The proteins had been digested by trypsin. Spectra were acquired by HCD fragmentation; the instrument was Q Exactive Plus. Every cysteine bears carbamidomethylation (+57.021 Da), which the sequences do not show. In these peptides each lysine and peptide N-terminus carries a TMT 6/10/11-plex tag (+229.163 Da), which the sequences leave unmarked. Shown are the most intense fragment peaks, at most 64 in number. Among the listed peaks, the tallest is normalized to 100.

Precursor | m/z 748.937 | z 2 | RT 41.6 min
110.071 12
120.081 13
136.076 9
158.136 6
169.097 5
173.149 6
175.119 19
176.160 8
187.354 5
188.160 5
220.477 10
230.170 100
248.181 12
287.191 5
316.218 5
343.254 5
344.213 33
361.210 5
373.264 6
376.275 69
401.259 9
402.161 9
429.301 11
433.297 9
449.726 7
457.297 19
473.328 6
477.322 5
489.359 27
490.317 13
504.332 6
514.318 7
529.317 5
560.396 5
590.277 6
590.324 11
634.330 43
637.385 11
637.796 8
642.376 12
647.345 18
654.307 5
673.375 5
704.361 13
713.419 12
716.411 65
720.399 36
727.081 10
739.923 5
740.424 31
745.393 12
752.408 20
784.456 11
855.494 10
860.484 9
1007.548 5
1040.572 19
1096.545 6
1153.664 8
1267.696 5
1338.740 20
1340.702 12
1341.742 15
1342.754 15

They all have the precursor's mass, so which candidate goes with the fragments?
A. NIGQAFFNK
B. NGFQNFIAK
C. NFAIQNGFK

A, i.e. NIGQAFFNK.

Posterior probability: 99%
Ion assignments:
ion	m/z
y1	376.28
y2	490.32
y3	637.39
y4	784.46
y5	855.49
y7	1040.57
y8	1153.66
b1	344.21
b2	457.30
b3	514.32
b4	642.38
b5	713.42
b6	860.48
b7	1007.55
a1	316.22
a2	429.30
p-H2O²⁺	739.92
p-NH3²⁺	740.42
F immonium	120.08
whole tag	230.17